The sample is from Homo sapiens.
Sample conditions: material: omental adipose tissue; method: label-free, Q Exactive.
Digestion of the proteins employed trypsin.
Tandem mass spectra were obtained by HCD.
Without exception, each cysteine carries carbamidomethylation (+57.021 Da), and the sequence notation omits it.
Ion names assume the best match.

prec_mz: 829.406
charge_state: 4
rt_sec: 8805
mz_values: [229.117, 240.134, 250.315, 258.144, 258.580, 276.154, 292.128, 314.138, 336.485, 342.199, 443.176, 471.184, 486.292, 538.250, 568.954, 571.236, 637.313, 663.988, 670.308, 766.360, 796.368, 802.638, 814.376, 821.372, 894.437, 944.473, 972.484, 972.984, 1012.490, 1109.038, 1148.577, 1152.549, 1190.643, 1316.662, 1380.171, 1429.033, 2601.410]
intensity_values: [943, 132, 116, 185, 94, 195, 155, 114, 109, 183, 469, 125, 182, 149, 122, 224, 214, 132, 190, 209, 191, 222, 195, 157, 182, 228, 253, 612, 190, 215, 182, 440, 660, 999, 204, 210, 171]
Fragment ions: 276.154 [y2 +EK], 538.250 [y4 +FD], 637.313 [y5 +V], 766.360 [y6 +E], 1148.577 [y10], 1316.662 [y12 +PA], 972.484 [y18(2+)], 229.117 [b2 +VE], 342.199 [b3 +L], 258.144 [y2-H2O], 1380.171 [b27-NH3(2+)], 443.176 [PSEE internal], 571.236 [PSEEQ internal], 972.984 [y18(2+) 13C]
Best candidate: VELPSEEQVSGSQGPSEEKPAPLATEVFDEK isolated at M+1
Match confidence: probable, 85%
Matched intensity: 53%; Protein's organism: Homo sapiens; Measured neutral mass: 3313.595 Da (M+1 peak)